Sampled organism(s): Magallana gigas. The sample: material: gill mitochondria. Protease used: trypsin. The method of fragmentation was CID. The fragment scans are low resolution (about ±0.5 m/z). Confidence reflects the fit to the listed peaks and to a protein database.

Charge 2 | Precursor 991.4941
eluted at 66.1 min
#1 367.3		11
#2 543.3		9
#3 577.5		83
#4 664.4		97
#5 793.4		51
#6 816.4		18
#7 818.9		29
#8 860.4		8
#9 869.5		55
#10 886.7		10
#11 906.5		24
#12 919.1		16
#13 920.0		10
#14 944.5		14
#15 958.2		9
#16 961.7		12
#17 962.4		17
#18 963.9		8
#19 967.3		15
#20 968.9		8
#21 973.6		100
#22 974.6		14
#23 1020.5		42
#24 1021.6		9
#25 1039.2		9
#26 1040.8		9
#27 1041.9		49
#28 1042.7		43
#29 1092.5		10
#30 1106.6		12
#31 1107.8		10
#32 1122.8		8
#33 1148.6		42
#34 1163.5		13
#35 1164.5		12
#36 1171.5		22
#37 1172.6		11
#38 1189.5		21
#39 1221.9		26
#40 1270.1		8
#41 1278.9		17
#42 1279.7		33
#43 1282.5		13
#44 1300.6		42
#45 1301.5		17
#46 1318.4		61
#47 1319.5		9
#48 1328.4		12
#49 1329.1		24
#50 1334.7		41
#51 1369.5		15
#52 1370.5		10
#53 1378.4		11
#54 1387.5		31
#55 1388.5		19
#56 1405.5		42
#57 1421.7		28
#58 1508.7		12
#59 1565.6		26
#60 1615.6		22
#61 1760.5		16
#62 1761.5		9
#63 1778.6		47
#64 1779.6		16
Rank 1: MLTAGSSWQNLESPLYGK
Reliability: 0.99
Modifications: none
Monoisotopic mass: 1980.9615 Da
Precursor error: +6.1 ppm
Explained intensity: 62%
Cleavages seen: 14 of 17
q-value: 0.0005
Precursor neutral mass: 1980.974 Da
Ions assigned:
- y3, 367.3
- y5, 577.5
- y6, 664.4
- y7, 793.4
- y8, 906.5
- y9, 1020.5
- y10, 1148.6
- y11, 1334.7
- y12, 1421.7
- y13, 1508.7
- y14, 1565.6
- y15 2+, 818.9
- y16 2+, 869.5
- b9, 962.4
- b11, 1189.5
- b12, 1318.4
- b13, 1405.5
- b15, 1615.6
- b16, 1778.6
- y16-H2O 2+, 860.4
- b6-H2O, 543.3
- b8-H2O, 816.4
- b9-H2O, 944.5
- b11-H2O, 1171.5
- b12-H2O, 1300.6
- b13-H2O, 1387.5
- y9 iso1, 1021.6
- b11-H2O iso1, 1172.6
- b12 iso1, 1319.5
- b13-H2O iso1, 1388.5
- b16 iso1, 1779.6